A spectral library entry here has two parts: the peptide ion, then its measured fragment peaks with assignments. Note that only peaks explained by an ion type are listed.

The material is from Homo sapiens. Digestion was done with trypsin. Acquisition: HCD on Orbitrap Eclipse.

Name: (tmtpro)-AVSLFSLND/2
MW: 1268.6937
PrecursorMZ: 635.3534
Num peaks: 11
120.080 55 immonium F
248.087 27 y2
376.251 38 b1
475.319 33 b2
544.341 30 b3-H2O
562.351 78 b3
657.424 41 b4-H2O
675.435 100 b4
822.503 21 b5
891.524 44 b6-H2O
909.536 24 b6
Chance of being right: 99%